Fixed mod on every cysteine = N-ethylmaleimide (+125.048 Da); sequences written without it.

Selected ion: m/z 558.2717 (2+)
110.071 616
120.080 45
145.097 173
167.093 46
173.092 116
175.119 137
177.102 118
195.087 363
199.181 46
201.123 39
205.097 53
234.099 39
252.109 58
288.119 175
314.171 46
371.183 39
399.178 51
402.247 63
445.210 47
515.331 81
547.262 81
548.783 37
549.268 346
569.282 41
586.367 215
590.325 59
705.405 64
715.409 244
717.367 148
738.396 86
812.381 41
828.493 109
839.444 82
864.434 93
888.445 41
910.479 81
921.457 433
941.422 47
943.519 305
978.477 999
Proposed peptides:
1) HGGFGLGWER	0.99
Chemical formula: C51H70N16O13
Theoretical neutral mass: 1114.5308 Da
Explained intensity: 64%
Precursor neutral mass: 1114.529 Da
Matched peaks:
110.071 imm(H)
120.080 imm(F)
167.093 a2
175.119 y1
177.102 int. GF-28
195.087 b2
205.097 int. GF
234.099 b3-18
252.109 b3
371.183 a4
399.178 b4
547.262 y4
549.268 parent-18^2
569.282 b6
717.367 y6
812.381 b8
864.434 y7
921.457 y8
941.422 b9
978.477 y9
Probably co-isolated: TADLEAIQVR [z=2] - b2 173.092, b3 288.119, y3 402.247, y4 515.331, y5 586.367, y6 715.409, y7 828.493, y8 943.519

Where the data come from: Species in the dataset: Yarrowia lipolytica and Rhodotorula toruloides. Conditions of this sample: strain: IFO0880; material: cells; method: label-free data-dependent acquisition, Orbitrap Fusion Lumos. The protease used was trypsin. Precursor fragmentation: HCD.